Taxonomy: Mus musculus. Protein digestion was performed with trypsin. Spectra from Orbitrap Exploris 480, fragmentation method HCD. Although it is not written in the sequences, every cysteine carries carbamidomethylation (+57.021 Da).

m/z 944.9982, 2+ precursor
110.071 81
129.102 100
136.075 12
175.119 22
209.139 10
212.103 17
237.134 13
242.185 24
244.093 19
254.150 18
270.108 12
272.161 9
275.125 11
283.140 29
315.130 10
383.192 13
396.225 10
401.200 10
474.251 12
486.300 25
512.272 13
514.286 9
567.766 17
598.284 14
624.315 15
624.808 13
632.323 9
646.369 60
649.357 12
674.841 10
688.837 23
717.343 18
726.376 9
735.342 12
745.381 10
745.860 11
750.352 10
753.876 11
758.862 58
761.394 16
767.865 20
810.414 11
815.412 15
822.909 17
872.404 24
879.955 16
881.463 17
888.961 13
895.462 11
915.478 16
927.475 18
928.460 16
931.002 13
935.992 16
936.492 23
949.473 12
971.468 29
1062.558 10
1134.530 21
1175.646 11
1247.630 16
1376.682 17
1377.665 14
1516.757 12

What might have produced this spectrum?
GDAAASQLILYHYPELK - confident

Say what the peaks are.
110.071	Imm-H
129.102	y1-H2O
136.075	Imm-Y
242.185	y2-H2O
244.093	b3
315.130	b4
486.300	y4
632.323	y5-NH3
649.357	y5
810.414	b9-NH3
815.412	b15++
935.992	p-H2O++
936.492	p-NH3++
949.473	y7
1062.558	y8
1175.646	y9

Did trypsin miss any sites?
Zero missed sites.